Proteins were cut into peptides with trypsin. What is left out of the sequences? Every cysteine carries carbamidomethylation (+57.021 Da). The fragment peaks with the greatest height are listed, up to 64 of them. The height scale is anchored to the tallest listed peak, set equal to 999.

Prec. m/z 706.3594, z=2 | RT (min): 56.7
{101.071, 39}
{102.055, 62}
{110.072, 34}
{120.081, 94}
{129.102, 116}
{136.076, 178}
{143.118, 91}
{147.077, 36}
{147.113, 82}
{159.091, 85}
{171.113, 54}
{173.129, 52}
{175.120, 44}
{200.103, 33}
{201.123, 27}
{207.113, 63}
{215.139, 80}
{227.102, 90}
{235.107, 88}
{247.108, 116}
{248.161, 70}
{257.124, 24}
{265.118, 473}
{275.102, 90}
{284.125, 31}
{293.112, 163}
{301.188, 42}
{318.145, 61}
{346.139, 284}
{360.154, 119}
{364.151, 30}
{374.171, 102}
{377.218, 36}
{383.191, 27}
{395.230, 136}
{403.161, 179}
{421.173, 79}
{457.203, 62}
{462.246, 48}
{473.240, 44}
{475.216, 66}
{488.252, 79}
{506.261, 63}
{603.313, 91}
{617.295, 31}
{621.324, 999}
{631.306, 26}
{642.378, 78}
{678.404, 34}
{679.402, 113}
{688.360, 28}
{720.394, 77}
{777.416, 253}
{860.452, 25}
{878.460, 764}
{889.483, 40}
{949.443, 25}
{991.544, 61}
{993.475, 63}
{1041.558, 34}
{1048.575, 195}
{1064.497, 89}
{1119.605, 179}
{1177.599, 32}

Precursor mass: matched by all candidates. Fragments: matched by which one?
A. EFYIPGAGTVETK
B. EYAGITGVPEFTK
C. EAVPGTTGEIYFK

B, peptide EYAGITGVPEFTK.

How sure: 0.99
Peaks accounted for: 102.06 a1, 120.08 imm. F, 129.10 y1-H2O, 136.08 imm. Y, 143.12 internal-GI-CO, 147.11 y1, 171.11 internal-GI, 207.11 internal-YA-CO, 215.14 internal-IT, 227.10 internal-PE, 235.11 internal-YA, 248.16 y2, 265.12 a2, 275.10 b2-H2O, 293.11 b2, 346.14 b3-H2O, 364.15 b3, 374.17 internal-PEF, 377.22 y3-H2O, 383.19 internal-GVPE, 395.23 y3, 403.16 b4-H2O, 421.17 b4, 473.24 internal-VPEF, 475.22 internal-PEFT, 506.26 y4-H2O, 603.31 y5-H2O, 617.30 b6-H2O, 621.32 y5, 720.39 y6, 777.42 y7, 860.45 y8-H2O, 878.46 y8, 991.54 y9, 1048.58 y10, 1119.61 y11